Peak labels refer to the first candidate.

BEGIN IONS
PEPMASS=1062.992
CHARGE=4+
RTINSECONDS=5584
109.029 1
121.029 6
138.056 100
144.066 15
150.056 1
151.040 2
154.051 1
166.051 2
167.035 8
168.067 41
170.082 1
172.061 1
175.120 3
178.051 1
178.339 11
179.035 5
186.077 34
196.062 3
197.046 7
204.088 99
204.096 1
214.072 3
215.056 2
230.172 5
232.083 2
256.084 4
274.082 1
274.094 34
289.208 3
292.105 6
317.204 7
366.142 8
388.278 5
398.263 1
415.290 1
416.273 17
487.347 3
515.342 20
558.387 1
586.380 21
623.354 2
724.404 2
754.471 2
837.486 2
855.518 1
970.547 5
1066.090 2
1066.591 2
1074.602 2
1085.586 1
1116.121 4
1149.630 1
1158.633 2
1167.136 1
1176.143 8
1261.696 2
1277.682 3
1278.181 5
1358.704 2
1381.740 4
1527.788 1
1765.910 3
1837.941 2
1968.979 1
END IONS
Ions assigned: y1 +R at 175.12 | y5 at 623.35 | y6 +T at 724.40 | y7 +L at 837.49 | b1 +(tmt)-S at 317.20 | b2 +V at 416.27 | b3 +V at 515.34 | b4 +A at 586.38 | b6 +PA at 754.47 | b7 +T at 855.52 | b8 +D at 970.55 | b2-18 at 398.26 | a1 at 289.21 | a2 at 388.28 | a3 at 487.35 | a4 at 558.39 | HexNAc fragment at 138.06 | HexNAc fragment at 144.07 | HexNAc-2H2O at 168.07 | HexNAc-H2O at 186.08 | HexNAc at 204.09 | NeuAc-H2O at 274.09 | NeuAc at 292.11 | HexHexNAc at 366.14 | Y0^2+ at 1074.60 | Y1^2+ at 1176.14 | Y2^2+ at 1277.68 | Y3^2+ at 1358.70 | whole tag at 230.17 | Y2^2+ 13C at 1278.18
Candidate peptides:
* (tmt)-SVVAPATDGGLNLTSTFLR carrying about 2101 Da of N-glycan of unsettled composition: 0.90

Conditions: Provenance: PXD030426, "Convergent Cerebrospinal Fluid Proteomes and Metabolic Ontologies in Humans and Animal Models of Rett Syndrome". The study's record names Homo sapiens and Rattus norvegicus. Proteolysis was carried out with trypsin. Mass spectrometer Orbitrap Fusion Lumos, fragmentation HCD.